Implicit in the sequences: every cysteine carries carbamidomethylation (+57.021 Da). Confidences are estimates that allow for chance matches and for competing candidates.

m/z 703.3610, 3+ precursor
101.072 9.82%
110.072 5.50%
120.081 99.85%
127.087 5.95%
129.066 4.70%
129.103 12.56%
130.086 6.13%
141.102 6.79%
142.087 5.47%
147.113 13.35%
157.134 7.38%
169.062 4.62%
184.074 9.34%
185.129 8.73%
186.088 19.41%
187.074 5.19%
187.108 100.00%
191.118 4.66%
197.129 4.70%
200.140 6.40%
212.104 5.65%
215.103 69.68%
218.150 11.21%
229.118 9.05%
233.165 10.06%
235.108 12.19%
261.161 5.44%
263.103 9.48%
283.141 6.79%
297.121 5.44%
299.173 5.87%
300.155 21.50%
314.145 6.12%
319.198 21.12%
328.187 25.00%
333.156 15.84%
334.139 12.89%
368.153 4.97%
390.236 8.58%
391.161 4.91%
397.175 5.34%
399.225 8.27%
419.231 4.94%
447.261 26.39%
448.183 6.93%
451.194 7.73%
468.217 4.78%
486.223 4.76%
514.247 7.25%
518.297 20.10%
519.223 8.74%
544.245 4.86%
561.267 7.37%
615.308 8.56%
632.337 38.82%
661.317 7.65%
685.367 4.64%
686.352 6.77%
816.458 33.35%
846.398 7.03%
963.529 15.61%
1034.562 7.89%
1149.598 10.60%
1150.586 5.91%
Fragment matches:
  147.113 y1 +K
  218.150 y2 +A
  319.198 y3 +T
  390.236 y4 +A
  447.261 y5 +G
  518.297 y6 +A
  632.337 y7 +N
  816.458 y9 +IA
  963.529 y10 +F
  1034.562 y11 +A
  1149.598 y12 +D
  215.103 b2 +DV
  328.187 b3 +I
  399.225 b4 +A
  514.247 b5 +D
  661.317 b6 +F
  846.398 b8 +GQ
  129.103 y1-H2O
  130.086 y1-NH3
  200.140 y2-H2O
  615.308 y7-NH3
  685.367 y8-H2O
  686.352 y8-NH3
  187.108 a2
  129.066 internal AG
  157.134 internal IA-CO
  185.129 internal IA
  186.088 internal GQ
  229.118 internal ID
  233.165 internal FI-CO
  235.108 internal DF-CO
  261.161 internal FI
  263.103 internal DF
  299.173 internal GQI
  300.155 internal IAD
  314.145 internal ANAG
  333.156 internal FGQ
  334.139 internal ADF
  391.161 internal ADFG
  448.183 internal DFGQ
  101.072 immonium Q
  120.081 immonium F
Putative IDs:
* DVIADFGQIDAFIANAGATAK: 99%
Modifications: none; Elemental formula: C94H146N24O31; Calculated mass: 2107.0586 Da; Backbone bonds with an ion: 17 of 20; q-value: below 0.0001; Protein's organism: Neurospora crassa; Precursor neutral mass: 2107.061 Da

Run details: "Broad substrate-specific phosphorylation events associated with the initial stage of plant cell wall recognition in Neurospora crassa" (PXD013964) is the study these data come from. Sample source (organism): Neurospora crassa. Sample details: strain: FGSC 2489; genotype: wild type; medium: Vogel's salts, pre-grown on 2% sucrose; treatment: D-galacturonic acid + L-rhamnose; dose: 1 mM each; time: 2 minute. Proteins were cut into peptides with trypsin. Spectra from Q Exactive.